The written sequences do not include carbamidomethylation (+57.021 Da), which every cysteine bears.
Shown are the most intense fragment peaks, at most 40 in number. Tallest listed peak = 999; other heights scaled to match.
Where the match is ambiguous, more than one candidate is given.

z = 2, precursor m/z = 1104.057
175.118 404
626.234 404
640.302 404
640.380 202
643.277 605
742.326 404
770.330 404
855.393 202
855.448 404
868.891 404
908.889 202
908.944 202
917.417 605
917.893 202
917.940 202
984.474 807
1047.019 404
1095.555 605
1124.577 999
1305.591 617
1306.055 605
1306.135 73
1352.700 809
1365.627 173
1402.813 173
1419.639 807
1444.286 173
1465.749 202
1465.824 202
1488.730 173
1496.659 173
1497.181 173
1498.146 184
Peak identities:
175.118 y1
626.234 b6-NH3
643.277 b6
742.326 b7
984.474 b9
1047.019 y19^2
1095.555 parent-NH3^2
1124.577 y10
1352.700 y12
1465.749 y13
Top hit: NGDQDLVLEVAQHLGENTVR 0.90
PTMs: none; Molecular formula: C92H151N29O34; Calculated mass: 2206.0978 Da; Cleavages seen: 7 of 19

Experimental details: Recorded for this sample: organism: Schwanniomyces etchellsii; strain: CECT 11406; material: yeast cells. Protease used: trypsin. Run on TripleTOF 6600+.